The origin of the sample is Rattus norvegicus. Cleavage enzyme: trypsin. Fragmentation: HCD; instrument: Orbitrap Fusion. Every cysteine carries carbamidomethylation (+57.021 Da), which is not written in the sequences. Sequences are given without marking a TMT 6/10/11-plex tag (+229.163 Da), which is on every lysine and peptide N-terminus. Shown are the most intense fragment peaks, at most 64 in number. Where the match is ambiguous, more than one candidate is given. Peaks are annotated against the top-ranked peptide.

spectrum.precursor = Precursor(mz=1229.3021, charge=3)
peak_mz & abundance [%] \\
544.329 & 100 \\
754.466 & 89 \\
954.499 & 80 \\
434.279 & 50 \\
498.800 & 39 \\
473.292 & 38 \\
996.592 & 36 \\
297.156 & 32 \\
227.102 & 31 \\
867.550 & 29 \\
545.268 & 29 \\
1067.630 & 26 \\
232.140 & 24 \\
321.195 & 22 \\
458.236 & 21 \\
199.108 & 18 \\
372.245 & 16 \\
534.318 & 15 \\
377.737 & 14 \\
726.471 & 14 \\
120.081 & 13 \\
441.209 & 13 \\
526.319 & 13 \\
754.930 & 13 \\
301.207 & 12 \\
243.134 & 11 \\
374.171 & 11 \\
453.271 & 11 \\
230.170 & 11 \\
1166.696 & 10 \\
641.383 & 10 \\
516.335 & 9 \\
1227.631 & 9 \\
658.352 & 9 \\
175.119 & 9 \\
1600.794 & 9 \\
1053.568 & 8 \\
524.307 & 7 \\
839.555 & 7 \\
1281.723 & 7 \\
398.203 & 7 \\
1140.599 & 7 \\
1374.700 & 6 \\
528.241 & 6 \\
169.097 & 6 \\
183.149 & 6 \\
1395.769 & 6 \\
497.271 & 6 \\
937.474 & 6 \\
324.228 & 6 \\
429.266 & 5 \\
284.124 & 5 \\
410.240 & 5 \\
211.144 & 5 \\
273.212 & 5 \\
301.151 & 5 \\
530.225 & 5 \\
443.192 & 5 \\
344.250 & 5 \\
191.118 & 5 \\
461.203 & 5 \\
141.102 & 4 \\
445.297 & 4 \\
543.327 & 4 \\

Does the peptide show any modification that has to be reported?
The answer is no.

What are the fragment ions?
175.119 y1 +R, 232.140 y2 +G, 458.236 y4 +PE, 545.268 y5 +S, 658.352 y6 +I, 954.499 y9 +PAQ, 1053.568 y10 +V, 1140.599 y11 +S, 1227.631 y12 +S, 1374.700 y13 +F, 1600.794 y15 +PE, 301.207 b1 +A, 372.245 b2 +A, 473.292 b3 +T, 544.329 b4 +A, 641.383 b5 +P, 754.466 b6 +L, 867.550 b7 +L, 996.592 b8 +E, 1067.630 b9 +A, 1166.696 b10 +V, 1281.723 b11 +D, 1395.769 b12 +N, 441.209 y4-NH3, 528.241 y5-NH3, 937.474 y9-NH3, 526.319 b4-H2O, 273.212 a1, 344.250 a2, 445.297 a3, 516.335 a4, 726.471 a6, 839.555 a7, 141.102 internal-AP-CO, 169.097 internal-AP, 183.149 internal-PL-CO, 199.108 internal-PE-CO, 211.144 internal-PL, 227.102 internal-PE, 243.134 internal-LE, 284.124 internal-PEG, 297.156 internal-PAQ, 324.228 internal-PLL, 374.171 internal-PEF, 410.240 internal-PAQI, 453.271 internal-PLLE, 461.203 internal-PEFS, 497.271 internal-PAQIS, 524.307 internal-PLLEA, 120.081 Imm-F, 230.170 cleaved tag

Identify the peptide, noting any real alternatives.
AATAPLLEAVDNLSAFASNPEFSSVPAQISPEGR
Conf.: secure, 99%